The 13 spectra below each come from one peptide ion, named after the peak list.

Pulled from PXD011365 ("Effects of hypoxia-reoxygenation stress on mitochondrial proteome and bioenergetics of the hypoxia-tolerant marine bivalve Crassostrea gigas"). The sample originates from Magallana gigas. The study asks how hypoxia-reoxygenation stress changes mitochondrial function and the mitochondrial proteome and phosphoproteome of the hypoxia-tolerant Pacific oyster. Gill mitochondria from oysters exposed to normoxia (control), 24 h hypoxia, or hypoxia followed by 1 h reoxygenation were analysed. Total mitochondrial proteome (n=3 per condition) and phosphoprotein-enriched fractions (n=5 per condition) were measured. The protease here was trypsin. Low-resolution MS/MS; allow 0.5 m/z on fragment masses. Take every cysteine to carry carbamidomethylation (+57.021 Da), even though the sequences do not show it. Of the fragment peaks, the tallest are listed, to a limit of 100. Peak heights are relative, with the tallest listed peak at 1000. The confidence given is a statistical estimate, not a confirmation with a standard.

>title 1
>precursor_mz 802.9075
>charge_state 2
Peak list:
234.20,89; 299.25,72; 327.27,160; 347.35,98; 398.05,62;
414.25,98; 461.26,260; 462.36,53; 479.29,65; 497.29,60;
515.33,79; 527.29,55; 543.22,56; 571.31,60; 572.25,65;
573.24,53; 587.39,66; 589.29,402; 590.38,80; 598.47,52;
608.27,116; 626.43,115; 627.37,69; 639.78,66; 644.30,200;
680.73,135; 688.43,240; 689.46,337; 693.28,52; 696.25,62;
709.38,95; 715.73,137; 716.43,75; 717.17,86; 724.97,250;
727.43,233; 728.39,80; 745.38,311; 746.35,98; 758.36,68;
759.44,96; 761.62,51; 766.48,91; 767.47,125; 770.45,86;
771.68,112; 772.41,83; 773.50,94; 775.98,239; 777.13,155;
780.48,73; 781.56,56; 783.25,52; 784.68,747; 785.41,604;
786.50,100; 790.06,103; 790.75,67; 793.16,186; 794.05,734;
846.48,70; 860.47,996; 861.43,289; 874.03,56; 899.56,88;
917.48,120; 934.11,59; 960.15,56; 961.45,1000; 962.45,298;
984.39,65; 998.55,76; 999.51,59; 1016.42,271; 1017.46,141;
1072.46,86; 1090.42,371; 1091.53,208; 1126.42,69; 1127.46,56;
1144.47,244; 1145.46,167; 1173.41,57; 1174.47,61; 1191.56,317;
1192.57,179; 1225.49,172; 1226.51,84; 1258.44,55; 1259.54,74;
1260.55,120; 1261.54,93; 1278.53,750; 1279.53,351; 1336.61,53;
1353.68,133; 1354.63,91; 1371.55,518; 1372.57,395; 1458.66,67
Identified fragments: 234.20 (y(2)), 461.26 (y(4)), 589.29 (y(5)), 688.43 (y(6)), 860.47 (y(8)), 961.45 (y(9)), 1090.42 (y(10)), 1191.56 (y(11)), 1278.53 (y(12)), 639.78 (y(12) 2+), 689.46 (y(13) 2+), 724.97 (y(14) 2+), 327.27 (b(4)), 414.25 (b(5)), 515.33 (b(6)), 644.30 (b(7)), 745.38 (b(8)), 917.48 (b(10)), 1016.42 (b(11)), 1144.47 (b(12)), 1258.44 (b(13)), 1371.55 (b(14)), 1458.66 (b(15)), 571.31 (y(5)-H2O), 572.25 (y(5)-NH3), 785.41 (y(7)-H2O), 1072.46 (y(10)-H2O), 1174.47 (y(11)-NH3), 1260.55 (y(12)-H2O), 497.29 (b(6)-H2O), 998.55 (b(11)-H2O), 1126.42 (b(12)-H2O), 1353.68 (b(14)-H2O), 299.25 (a(4)), 794.05 (p-H2O 2+), 462.36 (y(4) M+1), 590.38 (y(5) M+1), 746.35 (b(8) M+1), 786.50 (y(7)-H2O M+1), 861.43 (y(8) M+1), 962.45 (y(9) M+1), 999.51 (b(11)-H2O M+1), 1017.46 (b(11) M+1), 1091.53 (y(10) M+1), 1145.46 (b(12) M+1), 1192.57 (y(11) M+1), 1279.53 (y(12) M+1), 1372.57 (b(14) M+1)
Call: GVAVSTETGDVQNISK
Chance of being right: 99%
Modified residues: none
Calculated mass: 1603.8053 Da
Backbone bonds with an ion: 13 of 15
Neutral mass: 1603.800 Da
Residues the ladder does not order: G1-V2, G9-D10

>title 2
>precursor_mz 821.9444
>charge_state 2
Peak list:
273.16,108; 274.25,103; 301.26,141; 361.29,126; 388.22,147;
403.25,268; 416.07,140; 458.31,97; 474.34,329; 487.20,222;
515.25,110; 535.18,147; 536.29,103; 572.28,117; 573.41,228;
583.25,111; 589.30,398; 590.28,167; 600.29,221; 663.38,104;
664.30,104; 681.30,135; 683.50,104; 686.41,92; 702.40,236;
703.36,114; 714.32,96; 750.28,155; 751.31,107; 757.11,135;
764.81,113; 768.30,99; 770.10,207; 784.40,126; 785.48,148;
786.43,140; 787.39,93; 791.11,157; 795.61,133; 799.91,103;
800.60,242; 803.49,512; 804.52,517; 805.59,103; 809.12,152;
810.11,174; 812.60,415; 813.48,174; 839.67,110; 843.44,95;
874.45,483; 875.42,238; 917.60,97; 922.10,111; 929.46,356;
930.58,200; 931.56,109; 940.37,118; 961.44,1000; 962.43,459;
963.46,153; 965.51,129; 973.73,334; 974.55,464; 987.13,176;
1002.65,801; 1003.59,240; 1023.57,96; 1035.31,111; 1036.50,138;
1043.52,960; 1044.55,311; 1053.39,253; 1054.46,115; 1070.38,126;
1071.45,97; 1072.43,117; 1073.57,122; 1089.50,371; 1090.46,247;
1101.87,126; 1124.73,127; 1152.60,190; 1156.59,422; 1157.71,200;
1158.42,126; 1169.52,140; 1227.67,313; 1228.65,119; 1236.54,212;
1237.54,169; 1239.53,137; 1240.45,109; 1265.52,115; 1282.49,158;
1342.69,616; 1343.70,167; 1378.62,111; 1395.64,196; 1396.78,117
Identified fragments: 361.29 (y(3)), 474.34 (y(4)), 573.41 (y(5)), 686.41 (y(6)), 800.60 (y(7)), 929.46 (y(8)), 1043.52 (y(9)), 1156.59 (y(10)), 1227.67 (y(11)), 1342.69 (y(12)), 416.07 (b(3)), 487.20 (b(4)), 600.29 (b(5)), 714.32 (b(6)), 1070.38 (b(9)), 1169.52 (b(10)), 1282.49 (b(11)), 1395.64 (b(12)), 583.25 (b(5)-NH3), 940.37 (b(8)-NH3), 1053.39 (b(9)-NH3), 1265.52 (b(11)-NH3), 1378.62 (b(12)-NH3), 273.16 (a(2)), 572.28 (a(5)), 812.60 (p-H2O 2+), 930.58 (y(8) M+1), 1044.55 (y(9) M+1), 1054.46 (b(9)-NH3 M+1), 1071.45 (b(9) M+1), 1157.71 (y(10) M+1), 1228.65 (y(11) M+1), 1343.70 (y(12) M+1), 1396.78 (b(12) M+1)
Call: NWDALNENIVLLTK
Chance of being right: 99%
Modified residues: none
Calculated mass: 1641.8726 Da
Backbone bonds with an ion: 11 of 13
Neutral mass: 1641.874 Da
Residues the ladder does not order: N1-W2, T13-K14

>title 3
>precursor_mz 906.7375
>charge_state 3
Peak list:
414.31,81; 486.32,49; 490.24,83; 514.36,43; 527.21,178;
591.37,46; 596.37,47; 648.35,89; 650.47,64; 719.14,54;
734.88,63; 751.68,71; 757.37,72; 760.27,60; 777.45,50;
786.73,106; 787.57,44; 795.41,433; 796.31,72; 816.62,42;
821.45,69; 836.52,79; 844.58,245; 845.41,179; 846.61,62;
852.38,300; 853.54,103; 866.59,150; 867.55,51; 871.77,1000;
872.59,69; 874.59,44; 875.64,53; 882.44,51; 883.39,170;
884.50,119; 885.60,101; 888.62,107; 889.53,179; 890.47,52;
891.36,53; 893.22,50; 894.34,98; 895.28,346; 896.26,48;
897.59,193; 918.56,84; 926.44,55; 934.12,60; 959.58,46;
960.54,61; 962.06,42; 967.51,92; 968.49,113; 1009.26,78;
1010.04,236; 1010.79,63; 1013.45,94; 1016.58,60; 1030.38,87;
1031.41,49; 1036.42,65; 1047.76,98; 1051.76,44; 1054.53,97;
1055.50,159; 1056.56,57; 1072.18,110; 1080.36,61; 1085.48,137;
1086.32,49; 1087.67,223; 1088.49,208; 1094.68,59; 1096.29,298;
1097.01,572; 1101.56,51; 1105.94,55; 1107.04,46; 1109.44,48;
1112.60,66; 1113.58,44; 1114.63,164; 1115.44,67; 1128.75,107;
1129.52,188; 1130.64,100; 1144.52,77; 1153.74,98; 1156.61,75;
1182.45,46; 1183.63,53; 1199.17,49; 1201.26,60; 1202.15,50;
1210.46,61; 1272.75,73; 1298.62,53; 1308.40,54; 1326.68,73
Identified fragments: 490.24 (y(4)), 591.37 (y(5)), 648.35 (y(6)), 852.38 (y(8)), 918.56 (y(16) 2+), 1047.76 (y(18) 2+), 1096.29 (y(19) 2+), 414.31 (b(3)), 527.21 (b(4)), 883.39 (b(7)), 1030.38 (b(8)), 1129.52 (b(9)), 1013.45 (b(8)-NH3), 795.41 (y(7) or y(14) 2+), 853.54 (y(8) M+1), 884.50 (b(7) M+1), 1031.41 (b(8) M+1), 1130.64 (b(9) M+1)
Call: LWNLPCVFVCENNGYGM[+15.9949]GTSVER
Chance of being right: 99%
Modified residues: oxidation on M17
Calculated mass: 2717.2036 Da
Backbone bonds with an ion: 10 of 22
Neutral mass: 2717.191 Da
Residues the ladder does not order: L1-N3, C6-V7, C10-Y15, G16-M17, S20-R23

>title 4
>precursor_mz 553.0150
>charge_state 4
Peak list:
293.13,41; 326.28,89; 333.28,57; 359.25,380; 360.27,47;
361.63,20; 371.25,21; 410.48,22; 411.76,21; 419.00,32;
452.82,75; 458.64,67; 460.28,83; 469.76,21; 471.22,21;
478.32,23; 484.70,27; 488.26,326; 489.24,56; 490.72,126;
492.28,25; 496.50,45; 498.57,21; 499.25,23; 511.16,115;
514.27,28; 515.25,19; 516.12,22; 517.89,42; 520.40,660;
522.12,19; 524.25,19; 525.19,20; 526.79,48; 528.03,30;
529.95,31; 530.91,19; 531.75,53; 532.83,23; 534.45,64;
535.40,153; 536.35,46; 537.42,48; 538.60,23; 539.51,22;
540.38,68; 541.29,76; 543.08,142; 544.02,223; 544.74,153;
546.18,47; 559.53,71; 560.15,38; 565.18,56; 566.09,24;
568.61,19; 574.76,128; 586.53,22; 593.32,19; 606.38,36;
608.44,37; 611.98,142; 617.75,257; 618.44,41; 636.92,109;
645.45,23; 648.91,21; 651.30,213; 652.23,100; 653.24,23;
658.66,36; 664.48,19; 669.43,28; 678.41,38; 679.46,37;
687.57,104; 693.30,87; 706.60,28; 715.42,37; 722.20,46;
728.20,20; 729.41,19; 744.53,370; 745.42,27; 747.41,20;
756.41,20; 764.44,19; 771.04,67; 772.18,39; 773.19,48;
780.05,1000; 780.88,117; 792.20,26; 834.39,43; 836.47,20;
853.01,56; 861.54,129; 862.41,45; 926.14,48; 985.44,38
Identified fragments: 359.25 (y(3)), 488.26 (y(4)), 651.30 (y(5)), 326.28 (y(5) 2+), 636.92 (b(11) 2+), 687.57 (b(12) 2+), 744.53 (b(13) 2+), 780.05 (b(14) 2+), 520.40 (b(14) 3+), 861.54 (b(15) 2+), 574.76 (b(15) 3+), 617.75 (b(16) 3+), 360.27 (y(3) M+1), 489.24 (y(4) M+1), 652.23 (y(5) M+1)
Call: VHLTCGPEHQLTNAYEPSR
Chance of being right: 99%
Modified residues: only the fixed ones
Calculated mass: 2208.0382 Da
Backbone bonds with an ion: 6 of 18
Neutral mass: 2208.031 Da
Residues the ladder does not order: V1-L11, P17-R19

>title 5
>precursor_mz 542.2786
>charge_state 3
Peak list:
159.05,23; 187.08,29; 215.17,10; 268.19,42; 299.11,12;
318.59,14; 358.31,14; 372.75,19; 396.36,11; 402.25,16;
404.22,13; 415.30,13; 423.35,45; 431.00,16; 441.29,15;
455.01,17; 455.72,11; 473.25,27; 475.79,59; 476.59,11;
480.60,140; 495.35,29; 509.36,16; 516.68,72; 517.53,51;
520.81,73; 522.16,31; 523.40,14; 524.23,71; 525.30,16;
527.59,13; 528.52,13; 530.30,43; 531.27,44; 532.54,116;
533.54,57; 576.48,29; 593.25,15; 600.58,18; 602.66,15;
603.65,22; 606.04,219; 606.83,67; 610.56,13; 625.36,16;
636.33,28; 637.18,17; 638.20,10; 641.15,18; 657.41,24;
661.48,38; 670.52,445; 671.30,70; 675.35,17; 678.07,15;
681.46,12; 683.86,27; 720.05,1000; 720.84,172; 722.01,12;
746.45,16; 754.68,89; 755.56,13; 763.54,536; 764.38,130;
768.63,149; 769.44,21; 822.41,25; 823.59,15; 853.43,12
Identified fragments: 473.25 (y(4)), 636.33 (y(5)), 822.41 (y(7)), 475.79 (y(8) 2+), 532.54 (y(9) 2+), 606.04 (y(10) 2+), 670.52 (y(11) 2+), 720.05 (y(12) 2+), 480.60 (y(12) 3+), 763.54 (y(13) 2+), 187.08 (b(2)), 495.35 (b(9) 2+), 268.19 (b(3)-H2O), 657.41 (b(6)-H2O), 159.05 (a(2)), 754.68 (y(13)-H2O 2+ or y(13)-NH3 2+), 823.59 (y(7) M+1)
Call: VSVEFIKGEYDNPK
Chance of being right: 99%
Modified residues: none
Calculated mass: 1623.8144 Da
Backbone bonds with an ion: 9 of 13
Neutral mass: 1623.814 Da
Residues the ladder does not order: G8-E9, D11-K14

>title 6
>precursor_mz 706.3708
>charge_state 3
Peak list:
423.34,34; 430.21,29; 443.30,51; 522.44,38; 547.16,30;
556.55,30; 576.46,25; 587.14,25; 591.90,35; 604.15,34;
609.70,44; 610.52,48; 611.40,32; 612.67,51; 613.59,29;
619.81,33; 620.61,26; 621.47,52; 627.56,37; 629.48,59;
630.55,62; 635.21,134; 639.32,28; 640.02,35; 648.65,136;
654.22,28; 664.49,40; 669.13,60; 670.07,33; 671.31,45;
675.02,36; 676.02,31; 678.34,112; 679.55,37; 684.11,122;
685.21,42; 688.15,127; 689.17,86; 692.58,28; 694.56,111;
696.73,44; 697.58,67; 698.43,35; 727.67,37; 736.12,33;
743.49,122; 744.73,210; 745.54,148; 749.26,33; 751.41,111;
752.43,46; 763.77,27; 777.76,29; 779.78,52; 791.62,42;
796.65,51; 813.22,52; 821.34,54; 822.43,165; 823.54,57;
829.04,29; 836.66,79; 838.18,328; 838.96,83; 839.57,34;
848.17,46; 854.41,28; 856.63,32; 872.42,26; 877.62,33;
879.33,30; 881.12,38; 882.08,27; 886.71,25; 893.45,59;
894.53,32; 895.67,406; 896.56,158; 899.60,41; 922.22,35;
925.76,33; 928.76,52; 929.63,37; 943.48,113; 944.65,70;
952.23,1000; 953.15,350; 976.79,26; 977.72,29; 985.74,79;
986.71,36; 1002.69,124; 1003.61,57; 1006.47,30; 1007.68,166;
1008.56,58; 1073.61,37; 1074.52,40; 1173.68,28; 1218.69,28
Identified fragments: 423.34 (y(3)), 664.49 (y(5)), 751.41 (y(6)), 822.43 (y(7)), 893.45 (y(8)), 1006.47 (y(9)), 1218.69 (y(11)), 688.15 (y(12) 2+), 744.73 (y(13) 2+), 838.18 (y(14) 2+), 895.67 (y(15) 2+), 952.23 (y(16) 2+), 635.21 (y(16) 3+), 1002.69 (y(17) 2+), 443.30 (b(4)), 743.49 (b(6)), 899.60 (b(7)), 648.65 (b(11) 2+), 684.11 (b(12) 2+), 943.48 (y(16)-NH3 2+ or y(16)-H2O 2+), 752.43 (y(6) M+1), 823.54 (y(7) M+1), 894.53 (y(8) M+1)
Call: LTLDWNRPDLAASQIFEK
Chance of being right: 99%
Modified residues: none
Calculated mass: 2116.0953 Da
Backbone bonds with an ion: 13 of 17
Neutral mass: 2116.091 Da
Residues the ladder does not order: P8-D9, Q14-I15, F16-K18

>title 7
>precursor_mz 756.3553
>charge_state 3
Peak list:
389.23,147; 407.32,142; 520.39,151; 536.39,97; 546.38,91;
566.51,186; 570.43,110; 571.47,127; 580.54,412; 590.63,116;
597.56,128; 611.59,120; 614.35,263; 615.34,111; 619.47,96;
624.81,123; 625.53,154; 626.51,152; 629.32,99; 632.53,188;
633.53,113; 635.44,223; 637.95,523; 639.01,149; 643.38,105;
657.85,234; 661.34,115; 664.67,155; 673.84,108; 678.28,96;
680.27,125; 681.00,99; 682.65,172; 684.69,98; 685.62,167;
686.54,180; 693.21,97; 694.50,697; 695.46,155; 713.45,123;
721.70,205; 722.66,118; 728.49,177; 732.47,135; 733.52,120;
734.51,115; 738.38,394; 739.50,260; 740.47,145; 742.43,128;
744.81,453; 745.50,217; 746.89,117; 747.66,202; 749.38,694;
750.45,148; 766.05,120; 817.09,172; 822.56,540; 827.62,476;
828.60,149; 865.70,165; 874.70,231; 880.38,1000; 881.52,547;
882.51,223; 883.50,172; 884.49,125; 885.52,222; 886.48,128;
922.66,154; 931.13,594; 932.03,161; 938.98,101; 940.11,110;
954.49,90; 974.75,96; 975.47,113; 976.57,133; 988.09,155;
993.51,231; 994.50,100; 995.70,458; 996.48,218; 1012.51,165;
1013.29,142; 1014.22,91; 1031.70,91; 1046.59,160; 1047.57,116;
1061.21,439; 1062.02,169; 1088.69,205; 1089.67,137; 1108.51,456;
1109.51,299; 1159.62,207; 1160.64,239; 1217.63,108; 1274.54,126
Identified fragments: 407.32 (y(3)), 520.39 (y(4)), 635.44 (y(5)), 749.38 (y(6)), 880.38 (y(7)), 993.51 (y(8)), 1108.51 (y(9)), 611.59 (y(10) 2+), 827.62 (y(14) 2+), 614.35 (b(5)), 1046.59 (b(9)), 1159.62 (b(10)), 580.54 (b(10) 2+), 1274.54 (b(11)), 637.95 (b(11) 2+), 694.50 (b(12) 2+), 817.09 (b(14) 2+), 874.70 (b(15) 2+), 931.13 (b(16) 2+), 995.70 (b(17) 2+), 1061.21 (b(18) 2+), 389.23 (y(3)-H2O), 975.47 (y(8)-H2O), 615.34 (b(5) M+1), 750.45 (y(6) M+1), 881.52 (y(7) M+1), 994.50 (y(8) M+1), 1047.57 (b(9) M+1), 1109.51 (y(9) M+1)
Call: LKEENPGDYLDLMNDIEMK
Chance of being right: 99%
Modified residues: none
Calculated mass: 2266.0497 Da
Backbone bonds with an ion: 11 of 18
Neutral mass: 2266.044 Da
Residues the ladder does not order: L1-N5, P6-Y9

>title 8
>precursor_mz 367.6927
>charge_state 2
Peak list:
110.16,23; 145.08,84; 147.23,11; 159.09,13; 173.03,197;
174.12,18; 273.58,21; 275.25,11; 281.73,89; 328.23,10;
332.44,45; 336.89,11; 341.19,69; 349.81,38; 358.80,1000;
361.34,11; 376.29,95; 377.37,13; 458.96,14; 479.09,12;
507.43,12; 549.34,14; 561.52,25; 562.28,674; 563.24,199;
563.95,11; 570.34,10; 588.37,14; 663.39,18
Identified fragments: 376.29 (y(4)), 562.28 (y(5)), 281.73 (y(5) 2+), 332.44 (y(6) 2+), 173.03 (b(2)), 341.19 (b(3)-H2O), 145.08 (a(2)), 358.80 (p-H2O 2+), 377.37 (y(4) M+1), 563.24 (y(5) M+1)
Call: ATWGATK
Chance of being right: 90%
Modified residues: none
Calculated mass: 733.3759 Da
Backbone bonds with an ion: 3 of 6
Neutral mass: 733.371 Da
Residues the ladder does not order: G4-K7

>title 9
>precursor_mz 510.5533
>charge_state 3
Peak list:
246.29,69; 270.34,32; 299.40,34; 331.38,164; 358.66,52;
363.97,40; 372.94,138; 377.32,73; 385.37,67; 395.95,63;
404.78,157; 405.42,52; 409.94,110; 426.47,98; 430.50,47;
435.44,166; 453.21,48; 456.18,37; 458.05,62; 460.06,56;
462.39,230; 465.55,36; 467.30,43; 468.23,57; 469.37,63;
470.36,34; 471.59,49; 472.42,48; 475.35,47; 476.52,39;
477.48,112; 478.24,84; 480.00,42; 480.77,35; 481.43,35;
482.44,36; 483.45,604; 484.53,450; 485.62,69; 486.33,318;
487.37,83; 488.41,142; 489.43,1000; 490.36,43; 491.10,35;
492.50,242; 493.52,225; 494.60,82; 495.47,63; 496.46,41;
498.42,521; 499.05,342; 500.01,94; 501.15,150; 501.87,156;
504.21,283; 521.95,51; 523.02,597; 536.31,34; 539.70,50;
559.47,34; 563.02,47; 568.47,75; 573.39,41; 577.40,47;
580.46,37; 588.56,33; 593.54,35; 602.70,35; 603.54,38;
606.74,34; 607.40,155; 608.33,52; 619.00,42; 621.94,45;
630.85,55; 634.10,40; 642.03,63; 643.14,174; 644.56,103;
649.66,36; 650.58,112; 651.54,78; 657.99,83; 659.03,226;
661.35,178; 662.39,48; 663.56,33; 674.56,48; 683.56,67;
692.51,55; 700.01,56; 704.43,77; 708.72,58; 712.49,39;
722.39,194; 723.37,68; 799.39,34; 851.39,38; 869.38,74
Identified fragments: 377.32 (y(3)), 607.40 (y(5)), 722.39 (y(6)), 869.38 (y(7)), 435.44 (y(7) 2+), 270.34 (b(2)), 661.35 (b(5)), 331.38 (b(5) 2+), 404.78 (b(6) 2+), 462.39 (b(7) 2+), 486.33 (a(4)), 608.33 (y(5) M+1), 662.39 (b(5) M+1), 723.37 (y(6) M+1)
Call: IRDEM[+15.9949]M[+15.9949]DTETEK
Chance of being right: 99%
Modified residues: oxidation on M5 and oxidation on M6
Calculated mass: 1528.6385 Da
Backbone bonds with an ion: 5 of 11
Neutral mass: 1528.638 Da
Residues the ladder does not order: I1-R2, D3-M5, T8-E9, T10-K12

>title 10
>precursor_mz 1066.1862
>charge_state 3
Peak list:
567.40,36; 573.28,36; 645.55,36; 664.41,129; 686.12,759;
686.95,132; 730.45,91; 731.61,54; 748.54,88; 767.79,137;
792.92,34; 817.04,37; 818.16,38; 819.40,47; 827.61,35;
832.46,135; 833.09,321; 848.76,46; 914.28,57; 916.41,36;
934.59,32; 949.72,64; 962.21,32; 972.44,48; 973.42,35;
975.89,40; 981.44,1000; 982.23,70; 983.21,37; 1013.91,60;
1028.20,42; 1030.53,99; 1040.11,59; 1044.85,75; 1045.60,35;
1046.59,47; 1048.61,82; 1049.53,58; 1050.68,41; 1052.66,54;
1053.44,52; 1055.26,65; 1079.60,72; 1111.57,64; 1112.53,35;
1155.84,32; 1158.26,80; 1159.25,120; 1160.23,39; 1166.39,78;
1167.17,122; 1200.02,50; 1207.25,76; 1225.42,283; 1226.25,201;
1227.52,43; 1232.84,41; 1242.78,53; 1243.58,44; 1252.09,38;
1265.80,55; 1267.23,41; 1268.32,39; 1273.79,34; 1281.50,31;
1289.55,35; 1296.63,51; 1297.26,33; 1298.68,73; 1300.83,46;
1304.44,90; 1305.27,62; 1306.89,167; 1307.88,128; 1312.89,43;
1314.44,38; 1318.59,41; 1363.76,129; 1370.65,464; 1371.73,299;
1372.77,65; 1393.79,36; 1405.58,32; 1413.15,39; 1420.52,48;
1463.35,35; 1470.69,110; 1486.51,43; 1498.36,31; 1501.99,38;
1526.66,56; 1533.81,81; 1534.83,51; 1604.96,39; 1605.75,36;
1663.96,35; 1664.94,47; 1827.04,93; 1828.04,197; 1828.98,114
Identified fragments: 934.59 (y(8)), 1273.79 (y(11)), 1370.65 (y(12)), 686.12 (y(12) 2+), 1533.81 (y(13)), 767.79 (y(13) 2+), 949.72 (y(16) 2+), 1225.42 (y(21) 2+), 1306.89 (y(22) 2+), 1463.35 (y(25) 2+), 748.54 (b(7)), 1663.96 (b(15)), 832.46 (b(15) 2+), 1827.04 (b(16)), 1030.53 (y(9)-NH3), 567.40 (b(6)-H2O), 730.45 (b(7)-H2O), 827.61 (b(8)-H2O), 731.61 (b(7)-H2O M+1), 1371.73 (y(12) M+1), 1534.83 (y(13) M+1)
Call: LTGTVLYPDPEISNYYPPELSDEEVDLK
Chance of being right: 90%
Modified residues: none
Calculated mass: 3195.5387 Da
Backbone bonds with an ion: 8 of 27
Neutral mass: 3195.537 Da
Residues the ladder does not order: L1-G3, T4-L6, P8-I12, S13-Y15, P18-L20, S21-K28

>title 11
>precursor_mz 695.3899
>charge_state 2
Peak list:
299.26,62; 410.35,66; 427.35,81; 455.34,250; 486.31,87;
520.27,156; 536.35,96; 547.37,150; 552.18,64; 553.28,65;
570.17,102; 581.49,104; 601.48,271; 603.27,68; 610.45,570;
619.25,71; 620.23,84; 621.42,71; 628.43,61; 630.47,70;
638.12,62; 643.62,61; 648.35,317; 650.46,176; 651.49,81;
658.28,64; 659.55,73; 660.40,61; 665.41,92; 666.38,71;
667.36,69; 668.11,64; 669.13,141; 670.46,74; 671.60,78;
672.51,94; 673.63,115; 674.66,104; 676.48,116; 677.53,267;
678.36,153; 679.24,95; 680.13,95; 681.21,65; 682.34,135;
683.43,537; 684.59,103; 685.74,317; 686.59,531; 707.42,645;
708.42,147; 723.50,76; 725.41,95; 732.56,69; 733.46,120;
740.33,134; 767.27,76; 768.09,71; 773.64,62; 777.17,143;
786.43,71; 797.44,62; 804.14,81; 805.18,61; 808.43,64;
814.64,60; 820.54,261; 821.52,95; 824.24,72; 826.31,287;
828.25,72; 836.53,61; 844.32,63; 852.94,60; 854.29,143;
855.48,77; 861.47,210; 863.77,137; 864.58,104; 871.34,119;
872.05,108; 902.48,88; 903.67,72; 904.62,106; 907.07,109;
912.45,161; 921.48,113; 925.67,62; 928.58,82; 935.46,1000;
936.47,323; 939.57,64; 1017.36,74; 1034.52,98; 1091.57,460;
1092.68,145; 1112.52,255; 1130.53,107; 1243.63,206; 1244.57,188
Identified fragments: 536.35 (y(4)), 650.46 (y(5)), 707.42 (y(6)), 820.54 (y(7)), 935.46 (y(8)), 1034.52 (y(9)), 1091.57 (y(10)), 610.45 (y(11) 2+), 299.26 (b(3)), 455.34 (b(5)), 570.17 (b(6)), 683.43 (b(7)), 740.33 (b(8)), 1130.53 (b(11)), 1243.63 (b(12)), 553.28 (b(6)-NH3), 665.41 (b(7)-H2O), 836.53 (b(9)-H2O), 1112.52 (b(11)-H2O), 427.35 (a(5)), 686.59 (p-H2O 2+), 651.49 (y(5) M+1), 684.59 (b(7) M+1), 708.42 (y(6) M+1), 821.52 (y(7) M+1), 936.47 (y(8) M+1), 1092.68 (y(10) M+1), 1244.57 (b(12) M+1)
Call: GLQGVDLGNYLIK
Chance of being right: 99%
Modified residues: none
Calculated mass: 1388.7664 Da
Backbone bonds with an ion: 10 of 12
Neutral mass: 1388.765 Da
Residues the ladder does not order: G1-L2, Y10-L11

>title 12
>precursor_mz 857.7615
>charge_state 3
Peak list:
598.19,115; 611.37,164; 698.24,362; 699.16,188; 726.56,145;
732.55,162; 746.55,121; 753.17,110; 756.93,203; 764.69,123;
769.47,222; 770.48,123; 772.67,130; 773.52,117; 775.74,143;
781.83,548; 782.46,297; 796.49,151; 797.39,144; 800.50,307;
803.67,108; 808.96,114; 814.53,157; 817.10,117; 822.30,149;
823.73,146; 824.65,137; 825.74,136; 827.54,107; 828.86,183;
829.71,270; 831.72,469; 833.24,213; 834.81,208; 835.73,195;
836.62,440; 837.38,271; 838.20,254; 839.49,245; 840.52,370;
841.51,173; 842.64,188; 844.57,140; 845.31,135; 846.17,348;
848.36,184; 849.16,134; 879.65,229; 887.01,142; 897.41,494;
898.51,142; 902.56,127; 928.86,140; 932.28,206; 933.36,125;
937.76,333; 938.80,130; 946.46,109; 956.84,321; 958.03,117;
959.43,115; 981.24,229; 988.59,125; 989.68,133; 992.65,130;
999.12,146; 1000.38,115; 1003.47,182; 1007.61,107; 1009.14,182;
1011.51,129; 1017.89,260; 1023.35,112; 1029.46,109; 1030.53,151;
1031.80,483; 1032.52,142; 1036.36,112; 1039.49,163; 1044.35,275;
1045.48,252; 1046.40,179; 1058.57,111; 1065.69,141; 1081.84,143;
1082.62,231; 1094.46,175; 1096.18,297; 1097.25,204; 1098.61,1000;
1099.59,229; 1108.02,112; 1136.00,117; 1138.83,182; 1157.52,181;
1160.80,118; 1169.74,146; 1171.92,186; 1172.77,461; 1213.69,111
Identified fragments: 611.37 (y(5)), 698.24 (y(6)), 769.47 (y(7)), 840.52 (y(8)), 897.41 (y(9)), 1044.35 (y(10)), 1157.52 (y(11)), 598.19 (b(6)), 845.31 (b(8)), 937.76 (b(19) 2+), 981.24 (b(20) 2+), 1096.18 (b(22) 2+), 1169.74 (b(23) 2+), 699.16 (y(6) M+1), 770.48 (y(7) M+1), 841.51 (y(8) M+1), 898.51 (y(9) M+1)
Call: GLKDAISCGVNEVAIFGAASETFSK
Chance of being right: 99%
Modified residues: only the fixed ones
Calculated mass: 2570.2687 Da
Backbone bonds with an ion: 11 of 24
Neutral mass: 2570.263 Da
Residues the ladder does not order: G1-I6, S7-C8, G9-A14, E21-T22, S24-K25

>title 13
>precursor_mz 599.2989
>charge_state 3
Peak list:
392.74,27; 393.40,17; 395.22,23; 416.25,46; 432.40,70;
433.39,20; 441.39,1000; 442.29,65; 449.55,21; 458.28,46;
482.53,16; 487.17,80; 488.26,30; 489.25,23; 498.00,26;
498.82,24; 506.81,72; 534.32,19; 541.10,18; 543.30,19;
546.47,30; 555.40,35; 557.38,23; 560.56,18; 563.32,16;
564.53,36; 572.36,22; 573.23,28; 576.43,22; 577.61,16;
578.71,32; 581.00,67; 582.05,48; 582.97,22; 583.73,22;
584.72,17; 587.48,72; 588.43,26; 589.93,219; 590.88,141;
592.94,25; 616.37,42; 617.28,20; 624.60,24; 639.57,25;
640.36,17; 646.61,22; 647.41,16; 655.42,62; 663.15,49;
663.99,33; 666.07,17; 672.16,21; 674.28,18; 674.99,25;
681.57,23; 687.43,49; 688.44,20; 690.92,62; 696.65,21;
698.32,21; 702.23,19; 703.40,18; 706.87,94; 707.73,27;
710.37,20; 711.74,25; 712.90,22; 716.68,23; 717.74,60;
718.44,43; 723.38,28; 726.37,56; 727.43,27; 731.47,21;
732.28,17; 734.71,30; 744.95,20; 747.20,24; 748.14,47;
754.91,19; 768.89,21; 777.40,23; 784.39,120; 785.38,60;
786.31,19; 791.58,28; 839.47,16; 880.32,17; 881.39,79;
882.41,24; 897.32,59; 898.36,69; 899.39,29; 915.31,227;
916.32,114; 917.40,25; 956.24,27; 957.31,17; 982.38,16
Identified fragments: 416.25 (y(3)), 487.17 (y(4)), 784.39 (y(7)), 881.39 (y(8)), 441.39 (y(8) 2+), 672.16 (b(6)), 915.31 (b(8)), 488.26 (y(4) M+1), 785.38 (y(7) M+1), 882.41 (y(8) M+1), 916.32 (b(8) M+1)
Call: ITIDNDNEPPAEAIQR
Chance of being right: 99%
Modified residues: none
Calculated mass: 1794.8748 Da
Backbone bonds with an ion: 5 of 15
Neutral mass: 1794.875 Da
Residues the ladder does not order: I1-D6, N7-E8, P10-E12, I14-R16